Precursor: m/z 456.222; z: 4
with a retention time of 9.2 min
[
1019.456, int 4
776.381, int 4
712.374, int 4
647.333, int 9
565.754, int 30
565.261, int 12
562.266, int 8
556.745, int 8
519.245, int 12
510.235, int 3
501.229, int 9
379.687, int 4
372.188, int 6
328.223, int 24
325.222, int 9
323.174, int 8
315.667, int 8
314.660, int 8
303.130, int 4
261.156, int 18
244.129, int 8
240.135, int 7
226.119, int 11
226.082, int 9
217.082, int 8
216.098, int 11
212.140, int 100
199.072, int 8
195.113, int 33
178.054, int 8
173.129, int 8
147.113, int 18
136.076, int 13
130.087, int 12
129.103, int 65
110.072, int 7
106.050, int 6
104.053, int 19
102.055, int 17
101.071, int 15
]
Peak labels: y1 +K = 147.113, y2 +N = 261.156, y4 +EE = 519.245, y5 +K = 647.333, y6 +E = 776.381, y8 +NE = 1019.456, y8++ = 510.235, b5 = 562.266, y1-H2O = 129.103, y1-NH3 = 130.087, y2-NH3 = 244.129, y3-H2O = 372.188, y4-H2O = 501.229, y6-H2O++ = 379.687, y9-H2O++ = 565.261, y9-NH3++ = 565.754, int(TNS) = 303.130, imm. Q = 101.071, imm. E = 102.055, imm. M = 104.053
Call: MKTNSLQNEEKEENK
Conf.: secure, 99%
Chemical formula: C73H124N22O30S
Intensity explained: 48%
Protein's organism: Homo sapiens
Observed mass: 1820.859 Da

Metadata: The sample under study is from Homo sapiens. Sample conditions: material: ejaculated spermatozoa. Peptides were generated by digestion with trypsin. Fragmentation type: HCD.